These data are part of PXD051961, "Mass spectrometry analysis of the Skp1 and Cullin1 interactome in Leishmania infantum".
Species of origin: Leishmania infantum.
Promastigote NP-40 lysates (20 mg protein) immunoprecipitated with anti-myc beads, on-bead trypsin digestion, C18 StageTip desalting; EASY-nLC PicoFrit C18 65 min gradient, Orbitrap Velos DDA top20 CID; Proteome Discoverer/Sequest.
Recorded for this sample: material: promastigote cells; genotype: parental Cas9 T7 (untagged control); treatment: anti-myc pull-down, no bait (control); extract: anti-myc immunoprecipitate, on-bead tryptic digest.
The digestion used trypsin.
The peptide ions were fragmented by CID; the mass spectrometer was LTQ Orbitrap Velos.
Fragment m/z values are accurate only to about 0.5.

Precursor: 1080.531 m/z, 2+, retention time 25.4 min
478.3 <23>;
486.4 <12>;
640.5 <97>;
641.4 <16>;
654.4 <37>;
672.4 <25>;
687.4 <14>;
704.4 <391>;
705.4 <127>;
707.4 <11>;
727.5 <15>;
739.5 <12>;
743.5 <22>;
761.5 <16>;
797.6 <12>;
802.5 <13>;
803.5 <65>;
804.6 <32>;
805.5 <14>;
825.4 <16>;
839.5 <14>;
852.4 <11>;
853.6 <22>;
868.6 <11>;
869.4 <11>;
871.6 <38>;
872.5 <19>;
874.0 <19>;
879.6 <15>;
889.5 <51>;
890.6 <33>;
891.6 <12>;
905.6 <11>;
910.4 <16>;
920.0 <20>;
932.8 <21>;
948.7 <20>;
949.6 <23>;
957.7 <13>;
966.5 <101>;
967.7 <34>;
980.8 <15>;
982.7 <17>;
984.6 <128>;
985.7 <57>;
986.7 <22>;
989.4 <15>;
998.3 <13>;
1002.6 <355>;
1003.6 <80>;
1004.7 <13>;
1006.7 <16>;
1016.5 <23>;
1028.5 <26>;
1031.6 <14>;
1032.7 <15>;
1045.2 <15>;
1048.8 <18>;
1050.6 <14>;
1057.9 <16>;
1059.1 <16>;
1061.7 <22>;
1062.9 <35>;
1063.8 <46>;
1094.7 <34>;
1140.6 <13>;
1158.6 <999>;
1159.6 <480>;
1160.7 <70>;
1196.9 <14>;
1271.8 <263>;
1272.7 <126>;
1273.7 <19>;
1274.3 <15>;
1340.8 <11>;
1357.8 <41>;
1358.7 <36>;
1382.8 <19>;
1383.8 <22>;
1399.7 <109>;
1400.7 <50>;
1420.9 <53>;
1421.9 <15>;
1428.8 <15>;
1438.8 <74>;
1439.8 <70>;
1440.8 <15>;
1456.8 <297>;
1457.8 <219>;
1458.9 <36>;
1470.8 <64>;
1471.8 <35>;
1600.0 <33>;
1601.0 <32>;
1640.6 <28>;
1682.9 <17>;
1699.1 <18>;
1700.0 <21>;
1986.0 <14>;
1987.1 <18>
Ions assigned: 478.3 y4, 704.4 y6, 803.5 y7, 1061.7 y9, 1158.6 y10, 1271.8 y11, 1399.7 y12, 1470.8 y13, 1600.0 y14, 889.5 b9, 1002.6 b10, 1357.8 b13, 1456.8 b14, 672.4 b7-H2O, 743.5 b8-H2O, 871.6 b9-H2O, 984.6 b10-H2O, 1438.8 b14-H2O, 705.4 y6 iso1, 804.6 y7 iso1, 890.6 b9 iso1, 1003.6 b10 iso1, 1159.6 y10 iso1, 1272.7 y11 iso1, 1358.7 b13 iso1, 1400.7 y12 iso1, 1457.8 b14 iso1, 1471.8 y13 iso1, 1601.0 y14 iso1
Peptide matches:
1) SSTSVVEAQLPEEVPEGM[+15.9949]VR (confident)
Modified residues: oxidation on M18; Molecular formula: C90H150N24O35S; Share of listed intensity explained: 72%; Cleavages seen: 9 of 19; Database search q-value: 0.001; Protein match: Oxidoreductase_-_putative (LINF_360050900, A0A6L0Y2L2); Location: 21-40; Organism: Leishmania infantum; Observed mass: 2159.047 Da; Order taken from the database: S1-V6, P15-E16, G17-R20